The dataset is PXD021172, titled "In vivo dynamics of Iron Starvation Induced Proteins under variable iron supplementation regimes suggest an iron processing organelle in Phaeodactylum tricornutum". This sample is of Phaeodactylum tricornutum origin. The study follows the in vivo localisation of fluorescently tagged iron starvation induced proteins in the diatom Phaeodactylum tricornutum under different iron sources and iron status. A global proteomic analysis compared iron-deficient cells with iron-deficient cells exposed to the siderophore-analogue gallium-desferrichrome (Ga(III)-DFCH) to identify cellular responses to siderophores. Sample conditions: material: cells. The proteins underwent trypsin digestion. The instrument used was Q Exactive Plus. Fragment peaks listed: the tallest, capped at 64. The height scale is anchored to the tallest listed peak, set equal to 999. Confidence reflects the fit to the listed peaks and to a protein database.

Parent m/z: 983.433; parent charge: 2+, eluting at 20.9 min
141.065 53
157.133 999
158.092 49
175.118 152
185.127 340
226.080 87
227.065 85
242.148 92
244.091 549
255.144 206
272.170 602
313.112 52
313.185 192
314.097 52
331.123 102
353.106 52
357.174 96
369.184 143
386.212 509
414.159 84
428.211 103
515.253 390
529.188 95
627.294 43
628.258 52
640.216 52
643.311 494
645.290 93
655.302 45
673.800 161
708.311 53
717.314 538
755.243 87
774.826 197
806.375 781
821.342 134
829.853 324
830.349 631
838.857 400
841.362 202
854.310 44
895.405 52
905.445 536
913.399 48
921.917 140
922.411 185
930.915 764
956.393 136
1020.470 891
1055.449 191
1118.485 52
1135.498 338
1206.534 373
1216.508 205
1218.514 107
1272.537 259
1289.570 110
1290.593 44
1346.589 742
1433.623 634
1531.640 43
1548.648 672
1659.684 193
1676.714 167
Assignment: AWKEQDDDSLTGMNEAR
Estimated confidence: 80%
Observed mass: 1964.851 Da
Peaks accounted for:
141.065 53 n/a
157.133 999 n/a
158.092 49 y1-NH3
175.118 152 y1
185.127 340 n/a
226.080 87 n/a
227.065 85 n/a
242.148 92 n/a
244.091 549 n/a
255.144 206 n/a
272.170 602 n/a
313.112 52 n/a
313.185 192 n/a
314.097 52 n/a
331.123 102 n/a
353.106 52 n/a
357.174 96 n/a
369.184 143 n/a
386.212 509 b3
414.159 84 n/a
428.211 103 n/a
515.253 390 b4
529.188 95 n/a
627.294 43 n/a
628.258 52 n/a
640.216 52 n/a
643.311 494 b5
645.290 93 b11++
655.302 45 n/a
673.800 161 b12++
708.311 53 n/a
717.314 538 y13-H2O++
755.243 87 n/a
774.826 197 n/a
806.375 781 n/a
821.342 134 n/a
829.853 324 n/a
830.349 631 n/a
838.857 400 n/a
841.362 202 n/a
854.310 44 n/a
895.405 52 n/a
905.445 536 n/a
913.399 48 n/a
921.917 140 n/a
922.411 185 n/a
930.915 764 n/a
956.393 136 n/a
1020.470 891 n/a
1055.449 191 n/a
1118.485 52 n/a
1135.498 338 n/a
1206.534 373 n/a
1216.508 205 n/a
1218.514 107 n/a
1272.537 259 b11-NH3
1289.570 110 b11
1290.593 44 n/a
1346.589 742 b12
1433.623 634 y13-H2O
1531.640 43 n/a
1548.648 672 n/a
1659.684 193 n/a
1676.714 167 n/a